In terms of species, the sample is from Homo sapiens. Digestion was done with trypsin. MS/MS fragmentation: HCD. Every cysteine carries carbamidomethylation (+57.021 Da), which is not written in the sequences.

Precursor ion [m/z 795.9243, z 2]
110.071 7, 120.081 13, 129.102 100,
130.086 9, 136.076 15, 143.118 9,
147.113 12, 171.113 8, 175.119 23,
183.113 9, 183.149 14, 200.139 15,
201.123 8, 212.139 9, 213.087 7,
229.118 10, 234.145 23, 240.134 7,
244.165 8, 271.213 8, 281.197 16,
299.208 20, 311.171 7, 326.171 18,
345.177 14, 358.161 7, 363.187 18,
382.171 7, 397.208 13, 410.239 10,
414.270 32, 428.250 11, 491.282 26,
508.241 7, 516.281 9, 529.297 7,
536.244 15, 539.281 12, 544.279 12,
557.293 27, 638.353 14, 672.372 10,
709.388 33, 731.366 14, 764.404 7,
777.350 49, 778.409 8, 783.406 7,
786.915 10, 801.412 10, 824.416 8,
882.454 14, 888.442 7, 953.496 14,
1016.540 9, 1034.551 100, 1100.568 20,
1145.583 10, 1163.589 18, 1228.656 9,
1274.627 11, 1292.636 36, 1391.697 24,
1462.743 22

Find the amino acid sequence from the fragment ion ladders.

Precursor record: m/z 795.9243 | charge 2+ | neutral mass 1589.834 Da.

y series read C-terminus first; origin at water plus a proton (19.018):
y1 147.113: +128.095 = K
y2 234.145: +87.032 = S
y3 363.187: +129.042 = E
y4 491.282: +128.095 = K
y5 638.353: +147.071 = F
y6 709.388: +71.035 = A
y7 824.416: +115.028 = maybe D
y9 1034.551: +210.135 = a gap that could be L/I + P
y10 1163.589: +129.038 = E
y11 1292.636: +129.047 = E
y12 1391.697: +99.061 = V
y13 1462.743: +71.046 = A
Last y ion to whole peptide (MH+): 128.10 = K

Starting from a proton (1.007), the b series reads from the N-terminus:
b2 200.139: +199.132 = a gap that could be A + K
b3 299.208: +99.069 = V
b4 428.250: +129.042 = E
b5 557.293: +129.043 = E
b? 882.454: +325.161 = unidentified residues
b? 953.496: +71.042 = A
b? 1100.568: +147.072 = F
b? 1228.656: +128.088 = K
From the last b ion up to MH+ less water: 344.17 = unidentified residues

These singly charged ions give only part of the sequence: KAVEE(210.135 Da)(115.028 Da)AFKESK.

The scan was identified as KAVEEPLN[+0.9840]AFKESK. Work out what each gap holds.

Gap 210.135 -> PL (210.137)
Gap 115.028 -> N[+0.9840] (115.027)
Its calculated mass is 1589.830 Da, and the precursor gives 1589.834.

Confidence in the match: high, 99%
Peak annotations: y1-H2O+ at 129.102, y9+ at 1034.551, y11+ at 1292.636, y6+ at 709.388, b5+ at 557.293, y4+ at 491.282, y12+ at 1391.697, y2+ at 234.145, y13+ at 1462.743, b3+ at 299.208, b10+ at 1100.568, y3+ at 363.187, y10+ at 1163.589, int. PLN[+0.9840] at 326.171, b3-H2O+ at 281.197, b2+ at 200.139, b8+ at 882.454, y3-H2O+ at 345.177, b9+ at 953.496, y5+ at 638.353, int. PLN[+0.9840]A at 397.208, immonium F at 120.081, y1+ at 147.113, b5-H2O+ at 539.281, int. PLN[+0.9840]AF at 544.279, b4+ at 428.250, y11-H2O+ at 1274.627, int. VE at 229.118, p-H2O++ at 786.915, y10-H2O+ at 1145.583, int. PLN[+0.9840]AFK at 672.372, b4-H2O+ at 410.239, b2-NH3+ at 183.113, y1-NH3+ at 130.086, y9-H2O+ at 1016.540, b11+ at 1228.656, int. AV-CO at 143.118, y7+ at 824.416, int. VE-CO at 201.123, int. AV at 171.113, a3+ at 271.213, int. VEE at 358.161, a5+ at 529.297